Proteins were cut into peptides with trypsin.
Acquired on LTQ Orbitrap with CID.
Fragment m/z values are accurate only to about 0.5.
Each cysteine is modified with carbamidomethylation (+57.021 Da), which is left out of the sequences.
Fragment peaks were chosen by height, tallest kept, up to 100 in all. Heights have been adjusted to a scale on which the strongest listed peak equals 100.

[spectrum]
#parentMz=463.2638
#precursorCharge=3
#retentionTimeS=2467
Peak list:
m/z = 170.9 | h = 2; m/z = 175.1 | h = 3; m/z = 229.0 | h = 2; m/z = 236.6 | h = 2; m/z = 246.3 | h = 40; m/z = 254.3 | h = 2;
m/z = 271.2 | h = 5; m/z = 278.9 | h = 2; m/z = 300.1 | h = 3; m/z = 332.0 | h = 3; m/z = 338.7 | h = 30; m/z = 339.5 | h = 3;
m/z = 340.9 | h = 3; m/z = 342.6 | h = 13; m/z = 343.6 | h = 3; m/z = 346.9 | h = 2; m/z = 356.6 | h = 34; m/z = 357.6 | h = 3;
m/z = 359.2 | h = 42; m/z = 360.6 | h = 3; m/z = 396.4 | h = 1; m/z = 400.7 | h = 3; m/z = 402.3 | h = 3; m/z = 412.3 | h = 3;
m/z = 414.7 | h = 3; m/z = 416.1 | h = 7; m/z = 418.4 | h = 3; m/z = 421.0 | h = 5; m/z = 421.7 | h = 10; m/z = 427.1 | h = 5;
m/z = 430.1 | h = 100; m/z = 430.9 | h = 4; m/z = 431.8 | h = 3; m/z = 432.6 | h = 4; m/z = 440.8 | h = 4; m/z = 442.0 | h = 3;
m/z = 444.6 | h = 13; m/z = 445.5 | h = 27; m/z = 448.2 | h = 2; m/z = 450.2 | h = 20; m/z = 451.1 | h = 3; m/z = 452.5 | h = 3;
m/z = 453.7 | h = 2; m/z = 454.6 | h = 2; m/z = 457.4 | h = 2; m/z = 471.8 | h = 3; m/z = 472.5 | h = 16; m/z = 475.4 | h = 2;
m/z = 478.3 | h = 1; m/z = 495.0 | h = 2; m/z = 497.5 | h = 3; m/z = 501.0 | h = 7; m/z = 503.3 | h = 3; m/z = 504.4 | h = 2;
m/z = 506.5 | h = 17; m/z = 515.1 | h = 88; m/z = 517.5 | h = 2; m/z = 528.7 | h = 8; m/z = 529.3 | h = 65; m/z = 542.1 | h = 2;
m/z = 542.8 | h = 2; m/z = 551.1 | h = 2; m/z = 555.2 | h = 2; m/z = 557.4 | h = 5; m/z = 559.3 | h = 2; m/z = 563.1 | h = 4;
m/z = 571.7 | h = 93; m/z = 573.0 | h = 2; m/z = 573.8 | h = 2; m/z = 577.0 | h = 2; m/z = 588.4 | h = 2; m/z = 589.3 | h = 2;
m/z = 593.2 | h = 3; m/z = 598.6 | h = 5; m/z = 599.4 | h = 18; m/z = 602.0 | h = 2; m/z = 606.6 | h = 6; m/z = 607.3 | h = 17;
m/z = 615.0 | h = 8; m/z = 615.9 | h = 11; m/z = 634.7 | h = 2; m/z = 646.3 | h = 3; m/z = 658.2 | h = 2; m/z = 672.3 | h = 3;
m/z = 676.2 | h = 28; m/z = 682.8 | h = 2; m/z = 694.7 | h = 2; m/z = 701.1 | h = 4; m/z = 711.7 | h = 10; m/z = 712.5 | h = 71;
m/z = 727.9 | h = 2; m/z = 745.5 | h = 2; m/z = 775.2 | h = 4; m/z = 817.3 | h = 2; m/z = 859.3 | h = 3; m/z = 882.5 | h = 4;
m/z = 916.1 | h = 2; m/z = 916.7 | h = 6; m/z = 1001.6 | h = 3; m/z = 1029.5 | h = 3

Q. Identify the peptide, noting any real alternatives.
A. NRPSSGLFGLLAR - very strong

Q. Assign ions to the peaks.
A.
m/z 175.1: y1
m/z 246.3: y2
m/z 271.2: b2
m/z 338.7: y6^2+
m/z 356.6: b7^2+
m/z 359.2: y3
m/z 421.7: b8-18^2+ or b8-17^2+
m/z 430.1: b8^2+
m/z 450.2: b9-18^2+ or b9-17^2+
m/z 472.5: y4
m/z 506.5: b10-18^2+
m/z 515.1: b10^2+
m/z 529.3: y5
m/z 571.7: b11^2+
m/z 599.4: b6
m/z 607.3: b12^2+
m/z 712.5: b7
m/z 1029.5: b10